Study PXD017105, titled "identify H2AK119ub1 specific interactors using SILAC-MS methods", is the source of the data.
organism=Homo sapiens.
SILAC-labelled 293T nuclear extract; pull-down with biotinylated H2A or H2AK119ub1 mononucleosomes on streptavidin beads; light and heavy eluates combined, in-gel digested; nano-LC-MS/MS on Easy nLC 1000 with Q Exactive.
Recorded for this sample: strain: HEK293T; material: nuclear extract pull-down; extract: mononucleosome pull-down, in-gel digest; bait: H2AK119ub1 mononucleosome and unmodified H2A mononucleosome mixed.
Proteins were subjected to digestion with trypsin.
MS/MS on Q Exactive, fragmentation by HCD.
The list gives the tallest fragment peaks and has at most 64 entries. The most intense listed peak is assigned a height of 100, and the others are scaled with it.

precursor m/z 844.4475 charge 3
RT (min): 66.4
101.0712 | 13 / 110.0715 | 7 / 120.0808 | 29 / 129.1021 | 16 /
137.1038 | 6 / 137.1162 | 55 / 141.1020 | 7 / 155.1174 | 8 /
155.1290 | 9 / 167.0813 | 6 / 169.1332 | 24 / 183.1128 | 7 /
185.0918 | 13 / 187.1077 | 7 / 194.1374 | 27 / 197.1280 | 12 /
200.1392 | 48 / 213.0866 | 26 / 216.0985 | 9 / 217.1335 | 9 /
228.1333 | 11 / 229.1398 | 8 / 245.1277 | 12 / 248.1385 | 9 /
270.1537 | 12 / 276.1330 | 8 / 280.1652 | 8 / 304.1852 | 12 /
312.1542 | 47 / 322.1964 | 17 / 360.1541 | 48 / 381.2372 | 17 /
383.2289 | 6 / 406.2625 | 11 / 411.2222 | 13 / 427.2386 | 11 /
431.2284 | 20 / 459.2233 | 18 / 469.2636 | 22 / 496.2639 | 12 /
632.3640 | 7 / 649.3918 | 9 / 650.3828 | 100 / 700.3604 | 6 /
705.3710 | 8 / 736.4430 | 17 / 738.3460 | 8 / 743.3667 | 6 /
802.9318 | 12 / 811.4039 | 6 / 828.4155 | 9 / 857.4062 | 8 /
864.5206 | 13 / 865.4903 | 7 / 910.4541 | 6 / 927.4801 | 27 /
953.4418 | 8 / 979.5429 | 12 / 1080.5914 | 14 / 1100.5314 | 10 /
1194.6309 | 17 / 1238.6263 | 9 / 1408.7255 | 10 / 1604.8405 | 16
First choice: GK(+8)QFPDFVPVDVNTDTIPFK(+8)DK(+8)
How sure: 99%
Modified residues: a heavy SILAC label on K2, a heavy SILAC label on K20 and a heavy SILAC label on K22 | Calculated mass: 2530.3170 Da | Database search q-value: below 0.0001 | Protein match: ATP-dependent RNA helicase DDX55 (DDX55, Q8NHQ9) | Residues: 468-489 | Protein's organism: Homo sapiens | Neutral mass: 2530.321 Da | Stretches of unproven order: G1-K2, P5-F7, P9-V10, T16-I17, P18-F19
What each peak is:
101.0712 | 13 [Imm-Q] / 110.0715 | 7 [none] / 120.0808 | 29 [Imm-F] / 129.1021 | 16 [none] /
137.1038 | 6 [none] / 137.1162 | 55 [y1-H2O] / 141.1020 | 7 [none] / 155.1174 | 8 [none] /
155.1290 | 9 [y1] / 167.0813 | 6 [none] / 169.1332 | 24 [none] / 183.1128 | 7 [none] /
185.0918 | 13 [none] / 187.1077 | 7 [none] / 194.1374 | 27 [b2] / 197.1280 | 12 [none] /
200.1392 | 48 [none] / 213.0866 | 26 [none] / 216.0985 | 9 [none] / 217.1335 | 9 [none] /
228.1333 | 11 [none] / 229.1398 | 8 [none] / 245.1277 | 12 [none] / 248.1385 | 9 [none] /
270.1537 | 12 [y2] / 276.1330 | 8 [none] / 280.1652 | 8 [none] / 304.1852 | 12 [b3-H2O] /
312.1542 | 47 [int PVD] / 322.1964 | 17 [b3] / 360.1541 | 48 [int FPD] / 381.2372 | 17 [int PFK(+8)] /
383.2289 | 6 [none] / 406.2625 | 11 [y3] / 411.2222 | 13 [int VPVD] / 427.2386 | 11 [none] /
431.2284 | 20 [none] / 459.2233 | 18 [int PDFV] / 469.2636 | 22 [b4] / 496.2639 | 12 [int PFK(+8)D] /
632.3640 | 7 [none] / 649.3918 | 9 [none] / 650.3828 | 100 [y5] / 700.3604 | 6 [none] /
705.3710 | 8 [none] / 736.4430 | 17 [none] / 738.3460 | 8 [none] / 743.3667 | 6 [none] /
802.9318 | 12 [y14++] / 811.4039 | 6 [none] / 828.4155 | 9 [b7] / 857.4062 | 8 [none] /
864.5206 | 13 [y7] / 865.4903 | 7 [none] / 910.4541 | 6 [b8-NH3] / 927.4801 | 27 [b8] /
953.4418 | 8 [none] / 979.5429 | 12 [y8] / 1080.5914 | 14 [y9] / 1100.5314 | 10 [none] /
1194.6309 | 17 [y10] / 1238.6263 | 9 [b11] / 1408.7255 | 10 [y12] / 1604.8405 | 16 [y14]